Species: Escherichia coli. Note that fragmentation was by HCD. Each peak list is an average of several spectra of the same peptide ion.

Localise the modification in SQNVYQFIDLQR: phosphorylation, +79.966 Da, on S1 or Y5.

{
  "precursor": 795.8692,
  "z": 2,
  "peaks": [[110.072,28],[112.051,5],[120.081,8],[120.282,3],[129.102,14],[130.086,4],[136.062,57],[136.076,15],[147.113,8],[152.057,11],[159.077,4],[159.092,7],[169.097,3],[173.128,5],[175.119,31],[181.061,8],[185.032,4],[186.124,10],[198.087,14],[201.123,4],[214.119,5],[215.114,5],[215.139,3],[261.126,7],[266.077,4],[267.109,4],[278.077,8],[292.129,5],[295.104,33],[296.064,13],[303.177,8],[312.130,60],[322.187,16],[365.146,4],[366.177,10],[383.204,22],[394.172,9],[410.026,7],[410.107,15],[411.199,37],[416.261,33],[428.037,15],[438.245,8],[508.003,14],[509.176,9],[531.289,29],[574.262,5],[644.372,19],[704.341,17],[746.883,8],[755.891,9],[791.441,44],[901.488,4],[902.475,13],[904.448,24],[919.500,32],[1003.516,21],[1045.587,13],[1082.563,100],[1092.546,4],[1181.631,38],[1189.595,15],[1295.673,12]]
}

S[Phospho]QNVYQFIDLQR, modified at S1. The fragment evidence, b3 at 410.107, y8 at 1082.563 and y9 at 1181.631, agrees with S1 but not with Y5.

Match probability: 0.99
Peaks accounted for:
* 120.081 = F immonium
* 136.076 = Y immonium
* 175.119 = y1
* 186.124 = internal NV-CO
* 198.087 = b2-H3PO4
* 214.119 = internal NV
* 292.129 = internal YQ
* 296.064 = b2
* 303.177 = y2
* 312.130 = b3-H3PO4
* 410.107 = b3
* 411.199 = b4-H3PO4
* 416.261 = y3
* 509.176 = b4
* 531.289 = y4
* 574.262 = b5-H3PO4
* 644.372 = y5
* 746.883 = prec-H3PO4++
* 791.441 = y6
* 901.488 = y7-H2O
* 902.475 = y7-NH3
* 919.500 = y7
* 1082.563 = y8
* 1181.631 = y9
* 1295.673 = y10